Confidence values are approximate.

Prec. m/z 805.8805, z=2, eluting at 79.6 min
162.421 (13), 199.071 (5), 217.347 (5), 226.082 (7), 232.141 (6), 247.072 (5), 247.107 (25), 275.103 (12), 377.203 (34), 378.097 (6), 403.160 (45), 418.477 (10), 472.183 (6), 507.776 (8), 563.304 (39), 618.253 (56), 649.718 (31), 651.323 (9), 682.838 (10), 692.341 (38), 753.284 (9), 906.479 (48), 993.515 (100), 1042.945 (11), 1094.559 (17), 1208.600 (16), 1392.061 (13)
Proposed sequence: (pyro)-QYQNTSTLESVTEK
Certainty: confident
PTMs: cyclisation to pyroglutamate on the N-terminus
Monoisotopic mass: 1609.7471 Da
Precursor error: -0.4 ppm
Explained intensity: 74%
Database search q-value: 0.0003
Order taken from the database: Q1-Y2, T7-L8, S10-V11, T12-K14
Annotated peaks: y3 = 377.203, y5 = 563.304, y6 = 692.341, y8 = 906.479, y9 = 993.515, y10 = 1094.559, y11 = 1208.600, b2 = 275.103, b3 = 403.160, b5 = 618.253, a2 = 247.107

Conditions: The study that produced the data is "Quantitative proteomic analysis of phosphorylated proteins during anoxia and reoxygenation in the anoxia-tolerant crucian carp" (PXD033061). Organism: Carassius carassius. Sample details: material: brain; extract: phosphopeptides (TiO2 enrichment). Digestion enzyme: trypsin. Instrument used: Q Exactive.